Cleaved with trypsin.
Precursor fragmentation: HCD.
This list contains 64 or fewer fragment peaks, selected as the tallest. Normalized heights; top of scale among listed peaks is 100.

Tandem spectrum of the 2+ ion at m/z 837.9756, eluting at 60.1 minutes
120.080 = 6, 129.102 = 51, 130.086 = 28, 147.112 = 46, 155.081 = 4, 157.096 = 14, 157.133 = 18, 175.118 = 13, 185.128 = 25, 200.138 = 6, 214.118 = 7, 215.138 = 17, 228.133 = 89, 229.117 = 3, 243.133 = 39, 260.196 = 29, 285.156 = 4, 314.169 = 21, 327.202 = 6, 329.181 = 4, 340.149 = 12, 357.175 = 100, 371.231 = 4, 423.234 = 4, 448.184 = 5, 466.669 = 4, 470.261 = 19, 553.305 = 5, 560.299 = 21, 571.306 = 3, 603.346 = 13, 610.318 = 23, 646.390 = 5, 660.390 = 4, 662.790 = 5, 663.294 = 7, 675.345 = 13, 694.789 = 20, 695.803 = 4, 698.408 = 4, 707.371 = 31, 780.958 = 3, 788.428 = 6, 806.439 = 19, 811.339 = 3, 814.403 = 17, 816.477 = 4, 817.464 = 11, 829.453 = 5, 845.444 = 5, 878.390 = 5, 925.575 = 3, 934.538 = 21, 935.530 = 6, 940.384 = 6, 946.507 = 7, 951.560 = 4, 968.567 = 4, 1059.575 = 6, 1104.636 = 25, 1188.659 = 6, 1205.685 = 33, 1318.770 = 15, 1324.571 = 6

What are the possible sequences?
(+43.01)-ALELTGLKVFGNEIK
P(correct): 99%

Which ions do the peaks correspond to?
| m/z | ion |
|---|---|
| 120.08 | imm(F) |
| 129.10 | y1-H2O |
| 130.09 | y1-NH3 |
| 147.11 | y1 |
| 200.14 | a2 |
| 215.14 | LT internal |
| 228.13 | b2 |
| 243.13 | LE internal |
| 260.20 | y2 |
| 329.18 | a3 |
| 357.18 | b3 |
| 371.23 | y3-H2O |
| 448.18 | FGNE internal |
| 470.26 | b4 |
| 560.30 | y5 |
| 571.31 | b5 |
| 603.35 | y11²⁺ |
| 610.32 | b6-H2O |
| 707.37 | y6 |
| 780.96 | y14²⁺ |
| 788.43 | y7-H2O |
| 806.44 | y7 |
| 829.45 | prec-NH3²⁺ |
| 934.54 | y8 |
| 968.57 | b9 |
| 1104.64 | y10 |
| 1188.66 | y11-NH3 |
| 1205.69 | y11 |
| 1318.77 | y12 |

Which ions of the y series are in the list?
y1, y2, y5, y6, y7, y8, y10, y11, y12 and y14.